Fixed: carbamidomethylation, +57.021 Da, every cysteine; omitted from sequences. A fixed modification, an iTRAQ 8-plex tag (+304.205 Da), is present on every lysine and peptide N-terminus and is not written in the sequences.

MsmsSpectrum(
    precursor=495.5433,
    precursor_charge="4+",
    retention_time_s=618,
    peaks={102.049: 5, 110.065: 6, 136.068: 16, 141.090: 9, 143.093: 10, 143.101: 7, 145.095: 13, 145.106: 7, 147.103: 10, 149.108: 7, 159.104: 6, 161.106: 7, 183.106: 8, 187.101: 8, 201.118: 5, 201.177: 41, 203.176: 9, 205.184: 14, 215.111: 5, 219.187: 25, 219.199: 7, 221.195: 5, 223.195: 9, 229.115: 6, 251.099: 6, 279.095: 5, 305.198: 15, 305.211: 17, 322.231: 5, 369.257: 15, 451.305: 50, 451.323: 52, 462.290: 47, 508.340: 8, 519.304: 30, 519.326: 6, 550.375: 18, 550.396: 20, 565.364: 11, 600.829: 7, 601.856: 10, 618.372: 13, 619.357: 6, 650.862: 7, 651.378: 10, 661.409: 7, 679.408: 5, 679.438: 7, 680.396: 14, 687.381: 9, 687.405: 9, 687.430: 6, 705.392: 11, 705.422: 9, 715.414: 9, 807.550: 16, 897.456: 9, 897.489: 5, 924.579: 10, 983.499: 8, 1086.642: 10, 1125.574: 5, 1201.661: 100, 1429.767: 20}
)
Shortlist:
1. KADYDVEVK, 99%
Modifications: only the fixed ones | Theoretical neutral mass: 1978.1503 Da | Intensity explained: 35% | Backbone bonds with an ion: 7 of 8 | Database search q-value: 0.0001 | From protein: MD-2-related lipid-recognition domain-containing protein (Ahy_A02g005736, A0A445E7M7) | Species: Arachis hypogaea | Order not fixed by the main ion series: A2-D3
Ion assignments: 451.323 -> y1 +K | 550.396 -> y2 +V | 679.438 -> y3 +E | 369.257 -> b1^2+ +K | 462.290 -> b3^2+ +AD | 1086.642 -> b4 +Y | 1201.661 -> b5 +D | 650.862 -> b6^2+ +V | 1429.767 -> b7 +E | 661.409 -> y3-H2O | 305.211 -> tag ion

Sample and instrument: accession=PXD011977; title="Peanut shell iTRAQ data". The analysed material came from Arachis hypogaea. Conditions of this sample: run type: fraction series; material: shell; extract: high-pH reversed-phase peptide fraction; itraq channels: mixed treatment conditions. The digest was prepared with trypsin. Run on TripleTOF 5600.